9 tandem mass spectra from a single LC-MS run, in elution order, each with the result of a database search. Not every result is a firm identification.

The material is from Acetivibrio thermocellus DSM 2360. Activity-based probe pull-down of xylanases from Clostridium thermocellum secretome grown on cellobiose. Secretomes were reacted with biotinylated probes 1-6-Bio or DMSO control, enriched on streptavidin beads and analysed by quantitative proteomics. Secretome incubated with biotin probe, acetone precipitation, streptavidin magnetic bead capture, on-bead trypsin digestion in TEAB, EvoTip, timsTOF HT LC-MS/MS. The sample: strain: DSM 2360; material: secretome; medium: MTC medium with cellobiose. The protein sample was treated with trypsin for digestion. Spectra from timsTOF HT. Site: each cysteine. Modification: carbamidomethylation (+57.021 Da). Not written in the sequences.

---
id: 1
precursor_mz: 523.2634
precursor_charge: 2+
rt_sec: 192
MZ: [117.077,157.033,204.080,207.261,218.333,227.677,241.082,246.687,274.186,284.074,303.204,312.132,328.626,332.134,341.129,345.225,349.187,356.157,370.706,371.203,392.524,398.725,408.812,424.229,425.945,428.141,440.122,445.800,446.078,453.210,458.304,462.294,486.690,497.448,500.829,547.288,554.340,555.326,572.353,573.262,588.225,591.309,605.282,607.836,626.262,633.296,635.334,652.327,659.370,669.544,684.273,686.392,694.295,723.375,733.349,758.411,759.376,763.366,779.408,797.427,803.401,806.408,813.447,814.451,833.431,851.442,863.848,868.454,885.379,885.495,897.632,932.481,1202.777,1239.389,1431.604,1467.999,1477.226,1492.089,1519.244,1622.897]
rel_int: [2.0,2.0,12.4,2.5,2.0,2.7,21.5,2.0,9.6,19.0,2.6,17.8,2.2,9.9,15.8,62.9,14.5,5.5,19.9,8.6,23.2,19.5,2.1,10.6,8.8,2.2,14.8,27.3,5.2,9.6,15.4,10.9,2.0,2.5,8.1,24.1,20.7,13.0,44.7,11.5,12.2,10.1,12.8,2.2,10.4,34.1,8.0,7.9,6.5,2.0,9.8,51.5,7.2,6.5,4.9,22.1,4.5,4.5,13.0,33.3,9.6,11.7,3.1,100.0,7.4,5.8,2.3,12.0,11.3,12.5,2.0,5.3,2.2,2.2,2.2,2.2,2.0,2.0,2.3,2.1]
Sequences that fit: {"CAQNNIAVR": "99%"}
Matched intensity: 41%
Backbone bonds with an ion: 7 of 8
Stretches of unproven order: V8-R9
Peak labels:
y2: 274.186
y3: 345.225
y4: 458.304
y5: 572.353
y6: 686.392
y7: 814.451
y8: 885.495
b5: 588.225
y5-NH3: 555.326
y7-NH3: 797.427
y8-NH3: 868.454
b6-NH3: 684.273
a2: 204.080
a3: 332.134

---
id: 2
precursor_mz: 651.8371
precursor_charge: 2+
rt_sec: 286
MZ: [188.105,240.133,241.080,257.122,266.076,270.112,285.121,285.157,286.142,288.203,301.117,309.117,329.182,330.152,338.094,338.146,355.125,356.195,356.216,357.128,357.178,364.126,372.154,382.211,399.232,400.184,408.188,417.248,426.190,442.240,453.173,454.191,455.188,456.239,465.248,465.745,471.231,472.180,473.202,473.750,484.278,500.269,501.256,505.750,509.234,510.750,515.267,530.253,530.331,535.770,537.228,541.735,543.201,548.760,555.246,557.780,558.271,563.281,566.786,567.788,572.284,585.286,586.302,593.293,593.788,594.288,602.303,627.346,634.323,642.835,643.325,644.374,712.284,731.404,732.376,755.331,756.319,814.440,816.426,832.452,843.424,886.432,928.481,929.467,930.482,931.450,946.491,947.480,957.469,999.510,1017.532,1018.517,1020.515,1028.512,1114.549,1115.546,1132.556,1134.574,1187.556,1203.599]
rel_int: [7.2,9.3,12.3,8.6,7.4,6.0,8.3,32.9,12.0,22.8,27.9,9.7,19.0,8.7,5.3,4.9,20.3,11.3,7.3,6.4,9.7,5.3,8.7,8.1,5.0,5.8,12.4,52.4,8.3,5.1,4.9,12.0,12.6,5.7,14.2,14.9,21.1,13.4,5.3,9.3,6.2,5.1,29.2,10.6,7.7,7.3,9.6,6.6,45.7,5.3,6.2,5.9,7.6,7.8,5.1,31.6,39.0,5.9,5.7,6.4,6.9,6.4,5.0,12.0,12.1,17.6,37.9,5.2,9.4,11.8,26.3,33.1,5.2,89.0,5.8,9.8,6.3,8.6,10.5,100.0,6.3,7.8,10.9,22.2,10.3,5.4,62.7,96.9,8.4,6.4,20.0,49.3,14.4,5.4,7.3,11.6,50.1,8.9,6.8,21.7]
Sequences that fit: {"VAN(+0.98)ANTSNIELR": "70%", "VANAN(+0.98)TSNIELR": "25%"}
Peak labels, taking the likeliest candidate:
y2: 288.203
y3: 417.248
y4: 530.331
y5: 644.374
y6: 731.404
y7: 832.452
y8: 946.491
y8²⁺: 473.750
y9: 1017.532
y10: 1132.556
y10²⁺: 566.786
y11: 1203.599
y11²⁺: 602.303
b3: 286.142
b4: 357.178
b9: 886.432
y3-H2O: 399.232
y5-NH3: 627.346
y7-H2O: 814.440
y8-H2O: 928.481
y8-NH3: 929.467
y9-H2O: 999.510
y9-H2O²⁺: 500.269
y10-H2O: 1114.549
y10-NH3: 1115.546
y10-H2O²⁺: 557.780
y10-NH3²⁺: 558.271
y11-H2O²⁺: 593.293
y11-NH3²⁺: 593.788
b5-NH3: 454.191
b6-NH3: 555.246
b8-H2O: 755.331
b8-NH3: 756.319
a4: 329.182
prec-H2O²⁺: 642.835
prec-NH3²⁺: 643.325
internal N(+0.98)AN: 301.117
internal IEL: 356.216
internal AN(+0.98)AN: 372.154
y11-NH3²⁺ isotope: 594.288

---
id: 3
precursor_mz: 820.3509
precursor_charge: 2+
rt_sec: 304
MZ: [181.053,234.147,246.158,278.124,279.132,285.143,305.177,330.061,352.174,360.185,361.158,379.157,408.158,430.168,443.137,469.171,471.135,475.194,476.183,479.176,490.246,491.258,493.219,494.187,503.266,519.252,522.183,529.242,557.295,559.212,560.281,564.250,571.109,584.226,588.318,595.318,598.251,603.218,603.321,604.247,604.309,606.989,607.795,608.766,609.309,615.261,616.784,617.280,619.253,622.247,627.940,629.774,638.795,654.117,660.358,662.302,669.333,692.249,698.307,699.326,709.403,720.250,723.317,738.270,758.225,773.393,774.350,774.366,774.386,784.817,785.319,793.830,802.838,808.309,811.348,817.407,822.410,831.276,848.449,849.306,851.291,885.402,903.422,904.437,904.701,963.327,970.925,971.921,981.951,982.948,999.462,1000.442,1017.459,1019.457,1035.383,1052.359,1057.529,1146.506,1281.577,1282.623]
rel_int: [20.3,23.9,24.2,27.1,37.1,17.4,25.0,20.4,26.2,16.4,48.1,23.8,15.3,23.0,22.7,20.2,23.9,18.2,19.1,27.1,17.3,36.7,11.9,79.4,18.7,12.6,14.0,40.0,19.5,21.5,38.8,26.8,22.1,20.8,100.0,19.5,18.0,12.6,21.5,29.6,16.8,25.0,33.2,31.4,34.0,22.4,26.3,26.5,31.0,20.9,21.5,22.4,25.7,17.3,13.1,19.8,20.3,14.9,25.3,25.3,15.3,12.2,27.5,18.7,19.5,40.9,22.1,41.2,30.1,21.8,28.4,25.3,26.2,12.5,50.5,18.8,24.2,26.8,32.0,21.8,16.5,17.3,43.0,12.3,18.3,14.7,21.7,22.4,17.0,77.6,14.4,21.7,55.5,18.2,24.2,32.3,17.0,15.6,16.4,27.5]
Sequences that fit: {"ENYSQ(+0.98)DENAPWASK": "45%", "EN(+0.98)YSQDENAPWASK": "30%", "ENYSQDEN(+0.98)APWASK": "15%", "ENYSQDENAPWASK isolated at M+1": "5%"}
Peak labels, taking the likeliest candidate:
y2: 234.147
y3: 305.177
y4: 491.258
y5: 588.318
y7: 773.393
y9: 1017.459
y10: 1146.506
y11²⁺: 617.280
b4: 494.187
b6: 738.270
y8-NH3: 885.402
y9-H2O: 999.462
y9-NH3: 1000.442
y11-NH3²⁺: 608.766
b4-H2O: 476.183
b6-H2O: 720.250
b7-H2O: 849.306
b8-H2O: 963.327
a3: 379.157
prec-H2O²⁺: 811.348

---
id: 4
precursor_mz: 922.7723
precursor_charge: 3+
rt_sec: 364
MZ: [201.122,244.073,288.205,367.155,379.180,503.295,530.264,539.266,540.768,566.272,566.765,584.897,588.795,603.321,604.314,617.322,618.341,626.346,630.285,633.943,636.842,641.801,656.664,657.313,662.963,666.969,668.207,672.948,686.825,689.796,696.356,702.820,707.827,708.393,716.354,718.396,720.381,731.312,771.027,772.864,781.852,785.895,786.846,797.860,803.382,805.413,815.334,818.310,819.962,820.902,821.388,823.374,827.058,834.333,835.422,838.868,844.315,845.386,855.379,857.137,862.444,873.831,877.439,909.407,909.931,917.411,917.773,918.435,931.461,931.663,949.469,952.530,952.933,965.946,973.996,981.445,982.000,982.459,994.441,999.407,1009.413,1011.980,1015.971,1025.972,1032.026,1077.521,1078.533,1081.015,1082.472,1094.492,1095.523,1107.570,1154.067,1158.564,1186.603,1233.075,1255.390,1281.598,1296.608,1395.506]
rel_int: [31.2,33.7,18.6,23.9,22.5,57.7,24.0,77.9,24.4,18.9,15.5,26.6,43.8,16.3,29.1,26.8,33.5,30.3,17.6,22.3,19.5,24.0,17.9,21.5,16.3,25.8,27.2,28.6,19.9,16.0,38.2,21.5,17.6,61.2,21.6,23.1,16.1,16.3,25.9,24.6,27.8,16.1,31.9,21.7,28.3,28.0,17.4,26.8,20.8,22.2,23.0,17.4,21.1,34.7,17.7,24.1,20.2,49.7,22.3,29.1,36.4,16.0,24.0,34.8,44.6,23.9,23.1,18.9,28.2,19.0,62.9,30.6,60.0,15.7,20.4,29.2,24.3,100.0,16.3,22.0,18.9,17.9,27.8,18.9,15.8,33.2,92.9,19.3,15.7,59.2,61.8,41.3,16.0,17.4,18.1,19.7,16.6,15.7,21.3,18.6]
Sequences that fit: {"SITCENEMKPDATLVQSGSTNTNIR": "99%"}
Matched intensity: 29%
Backbone bonds with an ion: 12 of 24
Stretches of unproven order: S1-I2, C4-E7, M8-L14, T20-N21, T22-N23
Peak labels:
y2: 288.205
y4: 503.295
y6: 718.396
y7: 805.413
y8: 862.444
y9: 949.469
y10: 1077.521
y10²⁺: 539.266
y11²⁺: 588.795
y22²⁺: 1233.075
b2: 201.122
b7: 834.333
b15²⁺: 845.386
b16²⁺: 909.407
b17²⁺: 952.933
b18²⁺: 981.445
b24²⁺: 1296.608
y9-H2O: 931.461
y10-H2O²⁺: 530.264
y11-H2O: 1158.564
y12-NH3²⁺: 636.842
b14-H2O²⁺: 786.846
b19-H2O²⁺: 1015.971

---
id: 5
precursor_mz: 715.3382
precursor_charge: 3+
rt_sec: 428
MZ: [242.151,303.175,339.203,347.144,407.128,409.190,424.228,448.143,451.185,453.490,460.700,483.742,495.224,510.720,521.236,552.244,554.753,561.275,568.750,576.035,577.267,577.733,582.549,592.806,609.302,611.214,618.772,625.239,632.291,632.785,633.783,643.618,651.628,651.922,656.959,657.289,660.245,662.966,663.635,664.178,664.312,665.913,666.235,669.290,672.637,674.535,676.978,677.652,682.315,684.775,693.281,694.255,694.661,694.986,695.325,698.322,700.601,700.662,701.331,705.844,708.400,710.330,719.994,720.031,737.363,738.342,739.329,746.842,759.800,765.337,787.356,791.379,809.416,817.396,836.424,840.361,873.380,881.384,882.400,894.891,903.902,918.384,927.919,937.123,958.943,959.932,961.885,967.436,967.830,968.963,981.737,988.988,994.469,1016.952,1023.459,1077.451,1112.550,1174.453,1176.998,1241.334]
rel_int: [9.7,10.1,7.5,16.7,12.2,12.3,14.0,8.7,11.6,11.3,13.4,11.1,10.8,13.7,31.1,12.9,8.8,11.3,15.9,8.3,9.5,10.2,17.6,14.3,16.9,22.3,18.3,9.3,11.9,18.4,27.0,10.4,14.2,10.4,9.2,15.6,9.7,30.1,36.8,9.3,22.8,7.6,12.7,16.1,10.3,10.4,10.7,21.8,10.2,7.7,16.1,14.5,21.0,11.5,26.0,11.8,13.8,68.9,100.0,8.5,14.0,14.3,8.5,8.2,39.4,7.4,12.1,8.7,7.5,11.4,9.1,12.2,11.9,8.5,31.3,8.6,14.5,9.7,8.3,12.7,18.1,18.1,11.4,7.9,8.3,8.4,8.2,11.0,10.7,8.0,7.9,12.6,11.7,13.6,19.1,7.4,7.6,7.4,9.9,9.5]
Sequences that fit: {"IPQSENPATAFQVQANNYK, carrying an aluminium ion in place of three protons (+23.958 Da) at an undetermined site": "40%"}
Peak labels:
y5: 609.302
y6: 737.363
y7: 836.424
y17²⁺: 967.436
b3: 339.203
b6: 693.281
y4-NH3: 521.236
y16-NH3²⁺: 894.891

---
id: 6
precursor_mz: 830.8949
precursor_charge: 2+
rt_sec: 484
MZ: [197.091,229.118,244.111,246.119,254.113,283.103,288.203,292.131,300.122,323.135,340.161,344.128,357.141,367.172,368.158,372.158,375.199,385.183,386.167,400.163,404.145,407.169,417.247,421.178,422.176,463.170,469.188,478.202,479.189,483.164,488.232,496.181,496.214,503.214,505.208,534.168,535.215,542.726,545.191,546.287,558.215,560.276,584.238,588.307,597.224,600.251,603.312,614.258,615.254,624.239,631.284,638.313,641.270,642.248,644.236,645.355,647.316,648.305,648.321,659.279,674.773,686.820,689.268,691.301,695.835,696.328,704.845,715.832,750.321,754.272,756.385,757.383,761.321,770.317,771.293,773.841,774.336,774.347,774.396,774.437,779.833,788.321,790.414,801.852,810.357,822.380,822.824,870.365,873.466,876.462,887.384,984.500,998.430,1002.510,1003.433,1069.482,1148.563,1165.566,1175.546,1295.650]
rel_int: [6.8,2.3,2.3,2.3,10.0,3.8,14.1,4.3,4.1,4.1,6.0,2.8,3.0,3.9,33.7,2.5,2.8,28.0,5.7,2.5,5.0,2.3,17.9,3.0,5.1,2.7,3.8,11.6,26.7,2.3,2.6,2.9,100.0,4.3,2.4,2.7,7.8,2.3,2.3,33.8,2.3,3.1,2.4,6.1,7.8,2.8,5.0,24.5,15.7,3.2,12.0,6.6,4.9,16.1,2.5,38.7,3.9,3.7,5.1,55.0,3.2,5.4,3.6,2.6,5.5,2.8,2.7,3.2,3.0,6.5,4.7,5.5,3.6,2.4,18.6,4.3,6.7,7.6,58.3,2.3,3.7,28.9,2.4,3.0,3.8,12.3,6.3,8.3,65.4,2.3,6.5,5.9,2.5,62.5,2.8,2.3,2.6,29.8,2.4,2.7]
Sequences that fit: {"VN(-17.03)GNQYEVEVEEIR": "40%", "VNGNQ(-17.03)YEVEVEEIR": "30%"}
Peak labels, taking the likeliest candidate:
y2: 288.203
y3: 417.247
y4: 546.287
y5: 645.355
y6: 774.396
y7: 873.466
y8: 1002.510
y9: 1165.566
y10²⁺: 647.316
b2: 197.091
b3: 254.113
b4: 368.158
b5: 496.214
b6: 659.279
b7: 788.321
b8: 887.384
y6-H2O: 756.385
y6-NH3: 757.383
y8-H2O: 984.500
y10-H2O²⁺: 638.313
y11-NH3²⁺: 695.835
b5-H2O: 478.202
b5-NH3: 479.189
b6-H2O: 641.270
b6-NH3: 642.248
b7-H2O: 770.317
b7-NH3: 771.293
b8-NH3: 870.365
b9-H2O: 998.430
a4: 340.161
a6: 631.284
prec-NH3²⁺: 822.380
internal EV: 229.118
internal QY: 292.131
internal NQYE: 535.215

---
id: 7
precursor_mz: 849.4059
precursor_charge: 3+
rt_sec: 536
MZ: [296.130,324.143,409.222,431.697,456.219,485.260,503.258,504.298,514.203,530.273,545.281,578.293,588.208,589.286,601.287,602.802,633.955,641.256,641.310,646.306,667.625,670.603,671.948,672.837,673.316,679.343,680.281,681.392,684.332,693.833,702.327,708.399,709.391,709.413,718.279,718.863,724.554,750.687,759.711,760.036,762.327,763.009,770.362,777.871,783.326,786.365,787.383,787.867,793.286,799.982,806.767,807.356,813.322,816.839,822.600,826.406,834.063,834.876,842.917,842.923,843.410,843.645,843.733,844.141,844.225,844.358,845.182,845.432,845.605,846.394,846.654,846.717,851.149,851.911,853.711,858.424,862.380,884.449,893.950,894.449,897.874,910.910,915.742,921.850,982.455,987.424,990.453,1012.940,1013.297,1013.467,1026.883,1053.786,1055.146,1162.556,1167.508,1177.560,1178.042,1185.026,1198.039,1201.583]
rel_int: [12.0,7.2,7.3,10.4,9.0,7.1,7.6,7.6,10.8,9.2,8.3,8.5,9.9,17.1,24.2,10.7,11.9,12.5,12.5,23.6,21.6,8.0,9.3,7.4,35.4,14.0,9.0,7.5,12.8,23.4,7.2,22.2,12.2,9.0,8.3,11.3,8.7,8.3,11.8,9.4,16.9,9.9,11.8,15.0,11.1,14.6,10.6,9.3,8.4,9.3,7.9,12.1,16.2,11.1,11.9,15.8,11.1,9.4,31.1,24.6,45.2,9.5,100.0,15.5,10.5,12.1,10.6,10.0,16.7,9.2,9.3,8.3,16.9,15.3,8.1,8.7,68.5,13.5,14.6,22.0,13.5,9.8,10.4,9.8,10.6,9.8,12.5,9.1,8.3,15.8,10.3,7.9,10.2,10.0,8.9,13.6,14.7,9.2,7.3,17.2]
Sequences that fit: {"GHTLIWHNQNPSWLTN(+0.98)GNWNR": "75%"}
Peak labels:
y4: 589.286
y5: 646.306
y7: 862.380
y7²⁺: 431.697
y11²⁺: 673.316
y16²⁺: 1012.940
b3: 296.130
b4: 409.222
b7: 845.432
b10: 1201.583
b10²⁺: 601.287
b13²⁺: 786.365
b14²⁺: 842.923
y7-H2O: 844.358
y15-H2O²⁺: 910.910
b5-H2O: 504.298
b11-NH3²⁺: 641.310
b12-H2O²⁺: 684.332
b13-NH3²⁺: 777.871
b15-H2O²⁺: 884.449
b20-H2O²⁺: 1177.560
b20-NH3²⁺: 1178.042
prec-H2O³⁺: 843.410
prec-NH3³⁺: 843.733

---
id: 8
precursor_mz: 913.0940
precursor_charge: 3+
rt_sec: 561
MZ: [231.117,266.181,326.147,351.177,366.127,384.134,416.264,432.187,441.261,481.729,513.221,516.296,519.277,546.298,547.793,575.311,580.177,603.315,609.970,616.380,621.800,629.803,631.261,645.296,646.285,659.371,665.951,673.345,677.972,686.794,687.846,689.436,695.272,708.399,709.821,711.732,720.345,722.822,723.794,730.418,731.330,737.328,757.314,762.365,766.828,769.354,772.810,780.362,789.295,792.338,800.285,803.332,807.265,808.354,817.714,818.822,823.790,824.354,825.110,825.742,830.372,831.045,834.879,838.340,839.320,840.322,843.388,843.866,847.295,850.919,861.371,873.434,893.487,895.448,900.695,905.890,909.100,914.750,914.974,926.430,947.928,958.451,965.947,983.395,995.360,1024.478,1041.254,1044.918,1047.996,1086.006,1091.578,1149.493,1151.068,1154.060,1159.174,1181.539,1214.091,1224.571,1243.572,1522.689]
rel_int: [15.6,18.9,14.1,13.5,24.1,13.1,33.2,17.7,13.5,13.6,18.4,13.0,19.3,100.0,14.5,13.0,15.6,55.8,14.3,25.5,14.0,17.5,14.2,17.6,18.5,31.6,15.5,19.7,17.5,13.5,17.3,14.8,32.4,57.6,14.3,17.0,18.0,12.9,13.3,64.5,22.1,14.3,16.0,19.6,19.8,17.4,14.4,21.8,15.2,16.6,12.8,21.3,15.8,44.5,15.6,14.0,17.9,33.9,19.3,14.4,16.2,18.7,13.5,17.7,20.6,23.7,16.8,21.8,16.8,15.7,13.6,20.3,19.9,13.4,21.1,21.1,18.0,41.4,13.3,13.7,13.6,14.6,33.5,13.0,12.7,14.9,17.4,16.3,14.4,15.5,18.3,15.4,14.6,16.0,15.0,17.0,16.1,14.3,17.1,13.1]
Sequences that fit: {"IGTCVNYPFYN(+0.98)NSDPTYNSILQR": "45%", "IGTCVNYPFYNN(+0.98)SDPTYNSILQR": "35%", "IGTCVNYPFYNNSDPTYNSILQR isolated at M+1": "5%"}
Peak labels, taking the likeliest candidate:
y3: 416.264
y5: 616.380
y6: 730.418
y7: 893.487
y9: 1091.578
y9²⁺: 546.298
y13: 1522.689
y14²⁺: 843.388
b4: 432.187
b6: 645.296
b7: 808.354
y14-NH3²⁺: 834.879
y20-H2O²⁺: 1224.571
a7: 780.362

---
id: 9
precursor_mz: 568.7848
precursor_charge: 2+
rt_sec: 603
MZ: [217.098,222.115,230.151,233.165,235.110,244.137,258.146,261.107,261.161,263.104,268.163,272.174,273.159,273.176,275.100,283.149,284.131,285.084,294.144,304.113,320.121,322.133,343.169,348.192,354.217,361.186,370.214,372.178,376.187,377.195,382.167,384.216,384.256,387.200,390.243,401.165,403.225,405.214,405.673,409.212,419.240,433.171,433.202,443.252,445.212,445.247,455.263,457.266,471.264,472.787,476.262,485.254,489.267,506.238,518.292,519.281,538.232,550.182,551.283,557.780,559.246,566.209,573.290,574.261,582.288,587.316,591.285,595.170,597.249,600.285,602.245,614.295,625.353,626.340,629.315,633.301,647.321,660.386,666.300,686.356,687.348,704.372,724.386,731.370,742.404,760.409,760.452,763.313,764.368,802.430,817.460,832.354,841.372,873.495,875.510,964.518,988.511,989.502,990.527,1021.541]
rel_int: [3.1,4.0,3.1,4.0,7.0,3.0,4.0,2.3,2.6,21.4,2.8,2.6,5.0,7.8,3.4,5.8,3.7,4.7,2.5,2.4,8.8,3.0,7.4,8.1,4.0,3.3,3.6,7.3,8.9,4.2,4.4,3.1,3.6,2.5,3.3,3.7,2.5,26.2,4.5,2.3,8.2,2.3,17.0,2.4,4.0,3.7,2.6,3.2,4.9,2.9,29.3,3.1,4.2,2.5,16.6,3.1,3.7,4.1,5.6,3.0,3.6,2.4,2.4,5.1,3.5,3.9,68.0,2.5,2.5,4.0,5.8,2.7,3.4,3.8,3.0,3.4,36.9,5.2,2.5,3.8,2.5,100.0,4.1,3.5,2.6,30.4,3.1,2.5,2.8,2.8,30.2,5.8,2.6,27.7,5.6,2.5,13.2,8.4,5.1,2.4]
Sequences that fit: {"DGFLPPTINY": "95%"}
Matched intensity: 26%
Backbone bonds with an ion: 5 of 9
Stretches of unproven order: P5-T7, I8-Y10
Peak labels:
y3: 409.212
y6: 704.372
y7: 817.460
y8: 964.518
y9: 1021.541
b3: 320.121
b4: 433.202
y6-H2O: 686.356
y6-NH3: 687.348
a4: 405.214